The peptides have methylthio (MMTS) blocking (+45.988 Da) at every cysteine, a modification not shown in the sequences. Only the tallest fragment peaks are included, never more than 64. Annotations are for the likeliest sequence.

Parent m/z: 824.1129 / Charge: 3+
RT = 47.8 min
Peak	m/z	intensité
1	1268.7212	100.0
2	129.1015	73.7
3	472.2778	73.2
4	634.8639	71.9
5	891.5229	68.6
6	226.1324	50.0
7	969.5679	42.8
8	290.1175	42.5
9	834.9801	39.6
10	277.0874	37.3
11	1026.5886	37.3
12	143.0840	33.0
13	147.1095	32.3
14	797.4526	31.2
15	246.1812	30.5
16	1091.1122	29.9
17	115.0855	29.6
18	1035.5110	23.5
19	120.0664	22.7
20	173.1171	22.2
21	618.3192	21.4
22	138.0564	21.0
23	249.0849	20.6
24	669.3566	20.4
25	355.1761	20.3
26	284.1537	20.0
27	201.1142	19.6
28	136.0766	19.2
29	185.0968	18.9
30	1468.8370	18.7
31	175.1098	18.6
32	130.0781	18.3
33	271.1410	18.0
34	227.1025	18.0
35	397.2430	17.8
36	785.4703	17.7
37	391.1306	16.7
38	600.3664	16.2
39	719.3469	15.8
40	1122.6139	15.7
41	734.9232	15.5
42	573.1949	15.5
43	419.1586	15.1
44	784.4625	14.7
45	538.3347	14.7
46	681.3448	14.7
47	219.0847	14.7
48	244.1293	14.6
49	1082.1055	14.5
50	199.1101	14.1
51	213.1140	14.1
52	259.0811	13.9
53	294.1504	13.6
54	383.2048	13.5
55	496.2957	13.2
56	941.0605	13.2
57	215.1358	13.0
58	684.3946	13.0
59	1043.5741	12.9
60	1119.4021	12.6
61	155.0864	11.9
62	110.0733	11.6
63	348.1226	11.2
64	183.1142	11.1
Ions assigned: 246.1812 -> y_2 | 472.2778 -> y_4 | 600.3664 -> y_5 | 1043.5741 -> y_9 | 1268.7212 -> y_11 | 634.8639 -> y_11^2 | 684.3946 -> y_12^2 | 1468.8370 -> y_13 | 734.9232 -> y_13^2 | 784.4625 -> y_14^2 | 834.9801 -> y_15^2 | 891.5229 -> y_16^2 | 941.0605 -> y_17^2 | 969.5679 -> y_18^2 | 1026.5886 -> y_19^2 | 1091.1122 -> y_20^2 | 143.0840 -> b_2 | 290.1175 -> b_3 | 419.1586 -> b_4 | 129.1015 -> y_1-H2O | 1082.1055 -> y_20-H2O^2 | 573.1949 -> b_6-NH3 | 115.0855 -> a_2 | 227.1025 -> int PE | 271.1410 -> int NGV | 277.0874 -> int M(ox)E | 348.1226 -> int AM(ox)E | 391.1306 -> int M(ox)EN | 397.2430 -> int VTVP | 669.3566 -> int PKEEGK
Candidate: AAM(ox)ENGVLTVTVPKEEGKKPEVK
Reliability: 99%
Modifications: oxidation on M3
Calculated mass: 2469.3149 Da
Explained intensity: 60%
Bonds covered: 15 of 22
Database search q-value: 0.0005
Source protein: Uncharacterized protein (KY290_011465, A0ABQ7W2Q9)
Location: 127-149
Organism: Solanum tuberosum
Precursor neutral mass: 2469.317 Da

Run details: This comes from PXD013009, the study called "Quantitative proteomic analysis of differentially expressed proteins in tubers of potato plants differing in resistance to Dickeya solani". The sample originates from Solanum tuberosum. Proteolysis: trypsin. MS used: Q Exactive.